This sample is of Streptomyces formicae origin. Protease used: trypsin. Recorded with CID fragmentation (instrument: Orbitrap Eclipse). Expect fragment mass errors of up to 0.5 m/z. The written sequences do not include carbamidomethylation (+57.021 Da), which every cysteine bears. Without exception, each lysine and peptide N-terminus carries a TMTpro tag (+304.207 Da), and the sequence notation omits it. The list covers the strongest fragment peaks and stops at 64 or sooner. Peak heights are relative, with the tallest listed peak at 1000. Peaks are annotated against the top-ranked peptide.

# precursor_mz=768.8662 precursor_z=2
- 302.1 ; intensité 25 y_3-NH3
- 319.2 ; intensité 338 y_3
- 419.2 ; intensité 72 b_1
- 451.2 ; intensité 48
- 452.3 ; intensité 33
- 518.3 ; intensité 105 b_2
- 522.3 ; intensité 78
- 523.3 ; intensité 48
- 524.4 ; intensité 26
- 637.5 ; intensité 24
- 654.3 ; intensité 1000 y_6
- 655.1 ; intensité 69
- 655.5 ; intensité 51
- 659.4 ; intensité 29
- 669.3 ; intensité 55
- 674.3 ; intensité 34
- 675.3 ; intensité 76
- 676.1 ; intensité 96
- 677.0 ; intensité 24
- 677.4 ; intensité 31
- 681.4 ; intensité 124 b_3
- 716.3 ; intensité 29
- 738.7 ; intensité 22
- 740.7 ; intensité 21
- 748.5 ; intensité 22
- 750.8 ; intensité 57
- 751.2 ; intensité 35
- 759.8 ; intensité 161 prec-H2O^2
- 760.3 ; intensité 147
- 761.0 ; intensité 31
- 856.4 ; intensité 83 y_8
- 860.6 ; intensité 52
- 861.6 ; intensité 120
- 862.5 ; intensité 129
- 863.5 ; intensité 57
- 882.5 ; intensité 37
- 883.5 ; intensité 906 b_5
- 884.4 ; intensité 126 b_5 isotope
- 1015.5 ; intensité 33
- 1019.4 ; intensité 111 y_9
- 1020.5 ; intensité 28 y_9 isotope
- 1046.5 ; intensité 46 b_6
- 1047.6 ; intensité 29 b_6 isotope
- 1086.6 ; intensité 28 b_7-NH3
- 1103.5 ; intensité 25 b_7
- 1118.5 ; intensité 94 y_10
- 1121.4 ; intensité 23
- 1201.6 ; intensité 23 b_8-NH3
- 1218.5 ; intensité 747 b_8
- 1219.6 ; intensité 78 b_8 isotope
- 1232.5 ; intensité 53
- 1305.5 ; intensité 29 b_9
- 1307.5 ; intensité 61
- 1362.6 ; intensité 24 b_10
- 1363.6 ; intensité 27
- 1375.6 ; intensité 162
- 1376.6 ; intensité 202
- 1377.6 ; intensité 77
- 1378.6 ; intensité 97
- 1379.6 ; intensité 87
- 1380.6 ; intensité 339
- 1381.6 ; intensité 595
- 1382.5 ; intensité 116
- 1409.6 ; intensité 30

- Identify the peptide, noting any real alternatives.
  NVYSDYGDSGR [99%]

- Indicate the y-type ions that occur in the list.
  y3, y6, y8, y9 and y10.

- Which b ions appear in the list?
  b1, b2, b3, b5, b6, b7, b8, b9 and b10.